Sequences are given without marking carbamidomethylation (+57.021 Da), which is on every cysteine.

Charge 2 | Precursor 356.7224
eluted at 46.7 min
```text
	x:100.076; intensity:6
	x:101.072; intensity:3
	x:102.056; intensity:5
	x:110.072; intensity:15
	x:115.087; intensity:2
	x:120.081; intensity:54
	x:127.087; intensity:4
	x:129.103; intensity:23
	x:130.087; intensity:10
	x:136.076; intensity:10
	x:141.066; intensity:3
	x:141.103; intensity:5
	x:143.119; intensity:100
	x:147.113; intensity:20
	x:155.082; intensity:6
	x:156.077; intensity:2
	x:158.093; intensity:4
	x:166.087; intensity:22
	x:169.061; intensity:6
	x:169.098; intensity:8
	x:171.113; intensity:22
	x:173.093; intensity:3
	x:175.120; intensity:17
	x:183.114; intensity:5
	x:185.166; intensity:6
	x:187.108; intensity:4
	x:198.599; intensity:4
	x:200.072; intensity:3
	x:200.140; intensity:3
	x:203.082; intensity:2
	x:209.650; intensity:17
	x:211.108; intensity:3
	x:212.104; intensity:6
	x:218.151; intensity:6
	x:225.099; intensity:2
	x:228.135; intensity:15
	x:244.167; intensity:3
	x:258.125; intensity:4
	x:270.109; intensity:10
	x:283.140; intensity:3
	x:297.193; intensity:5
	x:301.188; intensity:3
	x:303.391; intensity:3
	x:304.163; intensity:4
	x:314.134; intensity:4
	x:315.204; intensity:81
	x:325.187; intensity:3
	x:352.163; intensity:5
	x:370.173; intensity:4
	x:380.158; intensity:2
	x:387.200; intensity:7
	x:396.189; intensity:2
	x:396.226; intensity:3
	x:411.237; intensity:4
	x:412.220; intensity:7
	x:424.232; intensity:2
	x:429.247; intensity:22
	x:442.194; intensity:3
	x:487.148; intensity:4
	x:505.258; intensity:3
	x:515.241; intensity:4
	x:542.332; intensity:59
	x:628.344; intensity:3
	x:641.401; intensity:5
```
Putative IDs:
1. AVINPAK	confident
Modified residues: none
Elemental formula: C32H57N9O9
Calculated monoisotopic mass: 711.4279 Da
Mass error: +3.3 ppm
Explained intensity: 60%
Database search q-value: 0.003
Neutral mass: 711.430 Da
Ion assignments: {"y1": 147.113, "y2": 218.151, "y3": 315.204, "y4": 429.247, "y5": 542.332, "y6": 641.401, "b2": 171.113, "y1-H2O": 129.103, "y1-NH3": 130.087, "y2-H2O": 200.140, "y3-H2O": 297.193, "y4-H2O": 411.237, "y4-NH3": 412.220, "a2": 143.119, "internal PA-CO": 141.103, "internal PA": 169.098, "internal NP": 212.104, "internal IN": 228.135, "internal NPA": 283.140, "internal INP": 325.187, "internal INPA": 396.226}

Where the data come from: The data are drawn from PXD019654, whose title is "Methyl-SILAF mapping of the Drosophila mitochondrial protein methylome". Species of origin: Drosophila melanogaster. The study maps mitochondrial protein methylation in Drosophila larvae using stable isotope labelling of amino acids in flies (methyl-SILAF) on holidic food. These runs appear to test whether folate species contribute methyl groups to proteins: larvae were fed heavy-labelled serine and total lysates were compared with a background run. The protease here was trypsin. The peptide ions were fragmented by HCD.